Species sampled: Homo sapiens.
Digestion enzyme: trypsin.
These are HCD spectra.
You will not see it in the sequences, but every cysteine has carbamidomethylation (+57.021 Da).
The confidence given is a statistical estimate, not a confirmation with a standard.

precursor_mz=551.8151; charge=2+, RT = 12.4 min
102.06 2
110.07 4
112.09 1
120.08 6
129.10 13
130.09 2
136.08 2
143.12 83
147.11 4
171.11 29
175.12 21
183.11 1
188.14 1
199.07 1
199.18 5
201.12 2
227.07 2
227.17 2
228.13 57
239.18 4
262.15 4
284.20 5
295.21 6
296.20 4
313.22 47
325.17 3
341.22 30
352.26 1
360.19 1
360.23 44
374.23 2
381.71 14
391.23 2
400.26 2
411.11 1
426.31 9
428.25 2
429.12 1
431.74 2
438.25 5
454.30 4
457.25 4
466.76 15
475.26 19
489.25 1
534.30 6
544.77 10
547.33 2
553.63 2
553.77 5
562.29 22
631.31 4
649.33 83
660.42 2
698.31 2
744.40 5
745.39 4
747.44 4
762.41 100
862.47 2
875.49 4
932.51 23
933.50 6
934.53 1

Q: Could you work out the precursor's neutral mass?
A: 1101.616 Da = 2 × (m/z − 1.00728).

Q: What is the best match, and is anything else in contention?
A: GLGIISSN(deam)GKR, secure

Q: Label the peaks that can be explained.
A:
y1 +R 175.12
y3 +GK 360.23
y4 +N(deam) 475.26
y5 +S 562.29
y6 +S 649.33
y6^2+ 325.17
y7 +I 762.41
y7^2+ 381.71
y8 +I 875.49
y8^2+ 438.25
y9 +G 932.51
y9^2+ 466.76
b2 +GL 171.11
b3 +G 228.13
b4 +I 341.22
b5 +I 454.30
y4-H2O 457.25
y6-H2O 631.31
y7-H2O 744.40
a2 143.12
a4 313.22
a5 426.31
internal IS-H2O 183.11
internal II-CO 199.18
internal IS 201.12
internal II 227.17
internal LGI 284.20
imm(R-NH3) 112.09

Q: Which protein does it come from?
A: Cytochrome P450 2C8 (CYP2C8, P10632), residues 109 to 119.

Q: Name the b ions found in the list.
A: b2, b3, b4 and b5.

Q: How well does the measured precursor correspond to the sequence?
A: Error +1.3 ppm vs. calculated m/z 551.8144.